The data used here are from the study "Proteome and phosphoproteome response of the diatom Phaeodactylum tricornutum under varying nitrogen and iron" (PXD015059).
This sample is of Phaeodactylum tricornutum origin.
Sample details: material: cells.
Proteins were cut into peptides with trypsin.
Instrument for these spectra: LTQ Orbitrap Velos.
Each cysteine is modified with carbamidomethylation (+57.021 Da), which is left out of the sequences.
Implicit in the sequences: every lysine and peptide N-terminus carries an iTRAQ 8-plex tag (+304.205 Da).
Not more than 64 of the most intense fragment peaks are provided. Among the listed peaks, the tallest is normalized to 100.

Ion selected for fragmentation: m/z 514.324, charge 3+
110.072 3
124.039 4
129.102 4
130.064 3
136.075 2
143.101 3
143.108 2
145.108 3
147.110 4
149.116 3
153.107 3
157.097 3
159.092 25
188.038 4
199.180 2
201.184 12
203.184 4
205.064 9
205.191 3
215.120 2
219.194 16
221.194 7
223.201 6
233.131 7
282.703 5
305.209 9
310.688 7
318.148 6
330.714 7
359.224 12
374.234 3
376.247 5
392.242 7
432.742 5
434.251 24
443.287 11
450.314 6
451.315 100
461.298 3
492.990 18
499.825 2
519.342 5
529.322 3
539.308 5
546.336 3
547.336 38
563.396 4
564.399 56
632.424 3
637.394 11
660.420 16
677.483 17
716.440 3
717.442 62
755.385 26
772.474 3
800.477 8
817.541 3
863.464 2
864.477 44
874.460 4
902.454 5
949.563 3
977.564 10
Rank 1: ELLGM(+15.99)ILK - very high
Formula: C56[13C]14H125N15[15N]2O18S | Monoisotopic mass: 1539.9520 Da | Matched intensity: 63% | Bond coverage: 7 of 7 | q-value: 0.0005 | Observed mass: 1539.950 Da | Order not shown by the fragments: none
What each peak is:
y1 451.32
y2 564.40
y2++ 282.70
y3 677.48
b1 434.25
b2 547.34
b3 660.42
b4 717.44
b5 864.48
b6 977.56
y5-CH4SO 817.54
b2-H2O 529.32
b5-CH4SO 800.48
a2 519.34
a3 632.42
a6 949.56
p-CH4SO+++ 492.99
internal GM(+15.99) 205.06
internal LGM(+15.99) 318.15
intact tag 305.21